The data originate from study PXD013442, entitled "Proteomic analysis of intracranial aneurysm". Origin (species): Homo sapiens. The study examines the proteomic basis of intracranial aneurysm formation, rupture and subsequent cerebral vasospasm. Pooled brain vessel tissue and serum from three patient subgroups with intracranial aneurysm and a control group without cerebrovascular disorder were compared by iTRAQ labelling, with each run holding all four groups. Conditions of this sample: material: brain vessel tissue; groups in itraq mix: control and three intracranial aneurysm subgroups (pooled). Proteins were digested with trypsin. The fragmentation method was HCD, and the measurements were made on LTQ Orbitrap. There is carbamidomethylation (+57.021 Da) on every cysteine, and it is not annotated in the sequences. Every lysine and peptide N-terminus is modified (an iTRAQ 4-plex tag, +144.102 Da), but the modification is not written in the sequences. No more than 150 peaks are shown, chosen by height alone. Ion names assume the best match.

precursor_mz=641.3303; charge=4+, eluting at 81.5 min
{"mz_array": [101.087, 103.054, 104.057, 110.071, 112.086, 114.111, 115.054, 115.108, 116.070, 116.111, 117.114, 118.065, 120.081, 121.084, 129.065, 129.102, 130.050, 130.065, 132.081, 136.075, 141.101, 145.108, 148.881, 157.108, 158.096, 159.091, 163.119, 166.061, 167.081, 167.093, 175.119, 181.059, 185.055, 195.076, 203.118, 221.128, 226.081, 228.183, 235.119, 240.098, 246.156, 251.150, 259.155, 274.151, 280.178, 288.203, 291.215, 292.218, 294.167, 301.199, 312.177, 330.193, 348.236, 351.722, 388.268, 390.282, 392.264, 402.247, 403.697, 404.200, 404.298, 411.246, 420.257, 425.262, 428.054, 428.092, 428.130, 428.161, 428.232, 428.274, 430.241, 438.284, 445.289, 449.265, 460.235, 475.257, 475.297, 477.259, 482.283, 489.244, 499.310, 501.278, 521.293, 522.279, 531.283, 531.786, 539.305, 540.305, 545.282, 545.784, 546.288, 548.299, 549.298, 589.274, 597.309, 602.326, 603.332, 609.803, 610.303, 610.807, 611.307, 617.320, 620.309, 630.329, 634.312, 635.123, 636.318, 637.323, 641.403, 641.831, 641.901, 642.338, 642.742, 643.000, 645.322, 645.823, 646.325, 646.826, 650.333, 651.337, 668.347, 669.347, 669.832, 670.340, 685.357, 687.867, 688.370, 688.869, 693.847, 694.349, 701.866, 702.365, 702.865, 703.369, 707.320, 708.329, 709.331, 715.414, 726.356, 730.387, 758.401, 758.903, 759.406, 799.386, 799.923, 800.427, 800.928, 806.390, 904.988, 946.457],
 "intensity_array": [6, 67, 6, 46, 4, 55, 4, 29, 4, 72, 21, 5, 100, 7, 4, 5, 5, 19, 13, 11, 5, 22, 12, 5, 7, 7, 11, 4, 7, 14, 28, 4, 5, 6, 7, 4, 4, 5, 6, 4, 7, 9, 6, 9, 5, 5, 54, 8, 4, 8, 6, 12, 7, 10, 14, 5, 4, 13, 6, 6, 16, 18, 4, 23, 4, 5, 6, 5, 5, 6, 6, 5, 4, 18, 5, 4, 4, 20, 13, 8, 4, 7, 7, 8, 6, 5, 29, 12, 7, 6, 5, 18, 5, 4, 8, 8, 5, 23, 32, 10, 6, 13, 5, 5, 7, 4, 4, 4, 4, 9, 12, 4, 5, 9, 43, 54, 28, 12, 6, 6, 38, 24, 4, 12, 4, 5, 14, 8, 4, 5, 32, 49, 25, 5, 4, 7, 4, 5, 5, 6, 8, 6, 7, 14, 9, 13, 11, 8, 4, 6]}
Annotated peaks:
175.119 y1 +R
312.177 y2 +H
411.246 y3 +V
539.305 y4 +Q
668.347 y5 +E
799.386 y6 +M
946.457 y7 +F
274.151 b1 +E
460.235 b2 +W
589.274 b3 +E
545.282 b6²⁺ +NNK
609.803 b7²⁺ +E
645.322 b8²⁺ +A
701.866 b9²⁺ +L
758.401 b10²⁺ +L
157.108 y1-H2O
294.167 y2-H2O
521.293 y4-H2O
522.279 y4-NH3
650.333 y5-H2O
636.318 b8-H2O²⁺
799.923 b11-H2O²⁺
246.156 a1
630.329 int(ENNK)
110.071 imm. H
112.086 imm. R-NH3
120.081 imm. F
159.091 imm. W
145.108 tag ion
114.111 reporter
115.108 reporter
116.111 reporter
117.114 reporter
121.084 imm. F M+1
540.305 y4 M+1
545.784 b6²⁺ M+1
546.288 b6²⁺ M+2
610.303 b7²⁺ M+1
610.807 b7²⁺ M+2
611.307 b7²⁺ M+3
645.823 b8²⁺ M+1
646.325 b8²⁺ M+2
646.826 b8²⁺ M+3
669.347 y5 M+1
702.365 b9²⁺ M+1
702.865 b9²⁺ M+2
703.369 b9²⁺ M+3
758.903 b10²⁺ M+1
759.406 b10²⁺ M+2
800.427 b11-H2O²⁺ M+1
800.928 b11-H2O²⁺ M+2
Rank 1: EWENNKEALLTFMEQVHR
ID confidence: 99%
Other contenders: none
Mods: only the fixed ones; Elemental formula: C108[13C]6H176N30[15N]2O33S; Explained intensity: 54%; Cleavages seen: 15 of 17; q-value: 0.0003; Protein match: Adipocyte enhancer-binding protein 1 (AEBP1, Q8IUX7); Protein positions: 889-906; Species: Homo sapiens